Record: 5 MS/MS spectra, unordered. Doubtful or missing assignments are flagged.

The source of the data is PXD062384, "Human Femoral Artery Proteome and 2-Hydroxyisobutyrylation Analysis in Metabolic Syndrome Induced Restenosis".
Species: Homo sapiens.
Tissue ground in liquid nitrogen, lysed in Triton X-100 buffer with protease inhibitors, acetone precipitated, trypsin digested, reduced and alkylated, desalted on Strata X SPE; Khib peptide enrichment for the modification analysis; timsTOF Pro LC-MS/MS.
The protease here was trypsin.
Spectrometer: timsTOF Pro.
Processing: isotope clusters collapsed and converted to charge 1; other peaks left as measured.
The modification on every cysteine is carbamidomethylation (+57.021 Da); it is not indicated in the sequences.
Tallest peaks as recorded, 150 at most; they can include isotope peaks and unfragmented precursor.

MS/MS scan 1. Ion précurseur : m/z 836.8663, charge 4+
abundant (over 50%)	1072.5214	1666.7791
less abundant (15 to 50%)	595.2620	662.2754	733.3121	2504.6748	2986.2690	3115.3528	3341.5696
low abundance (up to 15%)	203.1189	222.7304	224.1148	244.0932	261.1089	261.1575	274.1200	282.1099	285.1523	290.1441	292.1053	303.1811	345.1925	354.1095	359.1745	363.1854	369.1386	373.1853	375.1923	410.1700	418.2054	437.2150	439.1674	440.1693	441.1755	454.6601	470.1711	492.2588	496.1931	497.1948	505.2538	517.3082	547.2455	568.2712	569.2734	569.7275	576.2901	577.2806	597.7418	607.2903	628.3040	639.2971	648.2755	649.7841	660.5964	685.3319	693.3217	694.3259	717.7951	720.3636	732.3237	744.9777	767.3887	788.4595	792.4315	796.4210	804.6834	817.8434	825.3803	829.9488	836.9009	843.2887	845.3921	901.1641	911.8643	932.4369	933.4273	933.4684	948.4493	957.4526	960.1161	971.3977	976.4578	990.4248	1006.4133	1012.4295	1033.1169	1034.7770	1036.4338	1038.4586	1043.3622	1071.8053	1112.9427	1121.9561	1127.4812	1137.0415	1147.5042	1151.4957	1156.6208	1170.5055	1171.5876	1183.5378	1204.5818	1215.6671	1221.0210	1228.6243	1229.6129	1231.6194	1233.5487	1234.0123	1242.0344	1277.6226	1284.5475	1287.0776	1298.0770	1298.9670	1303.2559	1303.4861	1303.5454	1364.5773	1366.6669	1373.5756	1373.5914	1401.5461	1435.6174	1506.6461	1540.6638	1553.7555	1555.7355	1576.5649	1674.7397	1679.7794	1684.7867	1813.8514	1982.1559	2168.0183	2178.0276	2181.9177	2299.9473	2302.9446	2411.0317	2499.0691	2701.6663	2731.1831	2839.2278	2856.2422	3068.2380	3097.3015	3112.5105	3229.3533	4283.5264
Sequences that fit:
* MVQEQCCHSQLEELHCATGISLAN[Deamidated]EQDR (50%)
Peak labels: 203.1189: a2 | 290.1441: y2 | 359.1745: b3 | 418.2054: y3 | 547.2455: y4 | 662.2754: y5 | 733.3121: y6 | 804.6834: b20 3+ | 933.4273: y8 | 1071.8053: y27 3+ | 1112.9427: b18-NH3 2+ | 1204.5818: y11 | 2499.0691: b21 | 2839.2278: y24-H2O | 2986.2690: y25 | 3097.3015: y26-NH3

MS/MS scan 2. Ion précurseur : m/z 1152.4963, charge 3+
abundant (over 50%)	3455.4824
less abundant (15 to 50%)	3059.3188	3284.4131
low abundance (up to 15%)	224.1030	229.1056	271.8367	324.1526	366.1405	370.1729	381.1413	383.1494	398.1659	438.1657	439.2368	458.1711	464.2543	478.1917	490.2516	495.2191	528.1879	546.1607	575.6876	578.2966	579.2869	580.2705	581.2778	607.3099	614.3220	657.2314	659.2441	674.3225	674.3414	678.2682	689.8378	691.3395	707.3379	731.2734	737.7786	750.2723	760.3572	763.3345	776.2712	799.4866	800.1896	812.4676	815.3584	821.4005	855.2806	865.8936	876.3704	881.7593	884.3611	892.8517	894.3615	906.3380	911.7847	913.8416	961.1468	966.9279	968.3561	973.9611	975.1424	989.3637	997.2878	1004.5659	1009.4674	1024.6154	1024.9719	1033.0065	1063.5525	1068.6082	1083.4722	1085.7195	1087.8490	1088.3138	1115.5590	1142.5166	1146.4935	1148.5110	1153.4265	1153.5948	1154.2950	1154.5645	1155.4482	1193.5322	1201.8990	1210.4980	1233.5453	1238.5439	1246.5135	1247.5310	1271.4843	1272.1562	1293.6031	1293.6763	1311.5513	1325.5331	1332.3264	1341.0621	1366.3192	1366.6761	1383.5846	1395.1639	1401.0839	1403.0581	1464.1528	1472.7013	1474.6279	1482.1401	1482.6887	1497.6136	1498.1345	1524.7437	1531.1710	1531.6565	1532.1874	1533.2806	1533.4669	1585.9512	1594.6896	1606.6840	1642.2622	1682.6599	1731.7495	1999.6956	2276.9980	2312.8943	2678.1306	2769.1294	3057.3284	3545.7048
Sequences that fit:
* GNPEPPVSGEMDDNSLSPEACYECKIN[Deamidated]GYPK (45%)
* GNPEPPVSGEMDDN[Deamidated]SLSPEACYECKINGYPK (10%)
The fragments leave the site open.
Peak labels (top candidate): 370.1729: a4 | 381.1413: b4-NH3 | 398.1659: b4 | 464.2543: y4 | 478.1917: b5-NH3 | 495.2191: b5 | 579.2869: y5 | 674.3225: b7-NH3 | 691.3395: b7 | 760.3572: b8-H2O | 1146.4935: precursor-H2O 3+ | 1210.4980: b12 | 1246.5135: y21 2+ | 1325.5331: b13 | 1606.6840: b29 2+ | 2678.1306: y23 | 3284.4131: y29 | 3455.4824: precursor

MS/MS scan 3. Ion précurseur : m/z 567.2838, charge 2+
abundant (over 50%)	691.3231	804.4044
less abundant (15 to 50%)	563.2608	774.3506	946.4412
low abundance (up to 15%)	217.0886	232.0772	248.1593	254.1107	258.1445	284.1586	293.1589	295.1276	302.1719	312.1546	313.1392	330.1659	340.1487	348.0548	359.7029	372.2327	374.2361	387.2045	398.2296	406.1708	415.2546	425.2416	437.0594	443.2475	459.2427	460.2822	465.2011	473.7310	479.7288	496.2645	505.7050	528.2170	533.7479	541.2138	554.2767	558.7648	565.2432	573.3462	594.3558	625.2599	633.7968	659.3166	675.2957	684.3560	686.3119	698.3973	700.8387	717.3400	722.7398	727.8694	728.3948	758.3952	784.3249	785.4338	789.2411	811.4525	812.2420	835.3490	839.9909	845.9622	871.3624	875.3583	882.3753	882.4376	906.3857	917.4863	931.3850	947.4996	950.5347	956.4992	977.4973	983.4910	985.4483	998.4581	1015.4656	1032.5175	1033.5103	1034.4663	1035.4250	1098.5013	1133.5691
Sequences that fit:
* TN[Deamidated]LLQVCER (98%)
Elemental formula: C46H80N14O17S
Cleavages seen: 5 of 8
Peak labels: 302.1719: a3 | 312.1546: b3-H2O | 313.1392: b3-NH3 | 330.1659: b3 | 415.2546: a4 | 425.2416: b4-H2O | 443.2475: b4 | 459.2427: y7 2+ | 554.2767: b5-NH3 | 558.7648: precursor-NH3 2+ | 563.2608: y4 | 691.3231: y5 | 804.4044: y6 | 917.4863: y7 | 1032.5175: y8 | 1133.5691: precursor

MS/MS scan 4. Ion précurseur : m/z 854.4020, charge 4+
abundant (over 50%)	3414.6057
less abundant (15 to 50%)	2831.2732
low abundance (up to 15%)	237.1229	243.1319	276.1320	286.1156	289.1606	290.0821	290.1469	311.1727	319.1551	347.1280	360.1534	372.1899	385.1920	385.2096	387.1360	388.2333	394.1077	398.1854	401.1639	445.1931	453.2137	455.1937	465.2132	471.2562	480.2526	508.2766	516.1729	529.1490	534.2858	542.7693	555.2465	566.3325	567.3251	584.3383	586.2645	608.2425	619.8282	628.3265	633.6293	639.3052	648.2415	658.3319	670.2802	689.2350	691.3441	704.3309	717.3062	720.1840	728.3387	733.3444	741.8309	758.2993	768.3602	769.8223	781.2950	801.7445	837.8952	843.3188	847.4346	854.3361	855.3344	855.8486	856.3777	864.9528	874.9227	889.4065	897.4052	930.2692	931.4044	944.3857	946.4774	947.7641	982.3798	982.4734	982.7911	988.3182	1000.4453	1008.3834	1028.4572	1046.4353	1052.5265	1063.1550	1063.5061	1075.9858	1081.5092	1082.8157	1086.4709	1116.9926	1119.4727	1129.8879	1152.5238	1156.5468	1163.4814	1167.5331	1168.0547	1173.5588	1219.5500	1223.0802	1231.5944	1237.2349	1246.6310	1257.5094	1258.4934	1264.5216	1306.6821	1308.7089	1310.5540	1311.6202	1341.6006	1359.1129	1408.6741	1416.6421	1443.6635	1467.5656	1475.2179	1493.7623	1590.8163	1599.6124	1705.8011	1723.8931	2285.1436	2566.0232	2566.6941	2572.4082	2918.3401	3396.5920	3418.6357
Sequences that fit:
* AVGDKLPECE[Dehydrated]ADDGCPKPPEIAHGYVEHSVR (15%)
* AVGDKLPECEAD[Dehydrated]DGCPKPPEIAHGYVEHSVR (10%)
* AVGDKLPECEADD[Dehydrated]GCPKPPEIAHGYVEHSVR (10%)
* AVGDKLPE[Dehydrated]CEADDGCPKPPEIAHGYVEHSVR (5%)
The fragments leave the site open.
Peak labels (top candidate): 471.2562: b5 | 566.3325: b6-H2O | 567.3251: b6-NH3 | 584.3383: b6 | 946.4774: y8 | 1063.1550: y28 3+ | 1063.5061: b10-H2O | 1081.5092: b10 | 1152.5238: b11 | 1167.5331: y21 2+ | 1223.0802: y22 2+ | 1359.1129: y24-NH3 2+ | 1493.7623: y13 | 1590.8163: y14 | 2831.2732: y25 | 3414.6057: precursor

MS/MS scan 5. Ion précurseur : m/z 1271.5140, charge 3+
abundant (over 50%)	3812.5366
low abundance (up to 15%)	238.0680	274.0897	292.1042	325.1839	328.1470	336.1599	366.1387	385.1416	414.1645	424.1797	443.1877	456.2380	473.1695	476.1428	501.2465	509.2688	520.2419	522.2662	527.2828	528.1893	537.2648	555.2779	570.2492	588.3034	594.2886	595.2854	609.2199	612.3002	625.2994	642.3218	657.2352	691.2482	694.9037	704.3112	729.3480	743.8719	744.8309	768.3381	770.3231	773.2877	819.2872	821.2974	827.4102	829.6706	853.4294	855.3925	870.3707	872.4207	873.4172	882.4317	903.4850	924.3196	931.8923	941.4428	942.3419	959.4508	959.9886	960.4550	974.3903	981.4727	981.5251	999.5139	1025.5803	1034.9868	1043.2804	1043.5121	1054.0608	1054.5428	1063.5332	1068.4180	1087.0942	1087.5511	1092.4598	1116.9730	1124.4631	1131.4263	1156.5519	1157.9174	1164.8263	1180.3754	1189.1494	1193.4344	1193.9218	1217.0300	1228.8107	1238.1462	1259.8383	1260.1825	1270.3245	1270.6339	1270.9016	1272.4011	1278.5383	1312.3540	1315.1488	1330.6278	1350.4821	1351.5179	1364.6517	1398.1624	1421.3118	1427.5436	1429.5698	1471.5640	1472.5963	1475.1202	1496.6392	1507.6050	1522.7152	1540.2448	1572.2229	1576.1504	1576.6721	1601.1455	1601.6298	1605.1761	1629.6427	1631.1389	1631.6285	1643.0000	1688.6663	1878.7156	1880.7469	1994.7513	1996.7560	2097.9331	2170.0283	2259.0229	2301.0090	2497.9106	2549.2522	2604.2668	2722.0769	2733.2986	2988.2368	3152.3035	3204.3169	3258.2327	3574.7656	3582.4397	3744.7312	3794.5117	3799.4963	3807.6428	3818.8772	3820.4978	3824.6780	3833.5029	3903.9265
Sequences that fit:
* ETPNLGPYSPCVLCACN[Deamidated]GHSETCDPETGVCNCR (45%)
Peak labels: 328.1470: b3 | 424.1797: b4-H2O | 527.2828: a5 | 537.2648: b5-H2O | 555.2779: b5 | 594.2886: b6-H2O | 609.2199: y4 | 612.3002: b6 | 855.3925: b8-NH3 | 872.4207: b8 | 941.4428: b9-H2O | 959.4508: b9 | 1092.4598: y9 | 1350.4821: y11-NH3 | 1427.5436: y24 2+ | 1601.1455: y27 2+ | 1629.6427: y28 2+ | 1878.7156: y16 | 2497.9106: y21 | 3204.3169: b29 | 3258.2327: y28 | 3582.4397: y31 | 3812.5366: precursor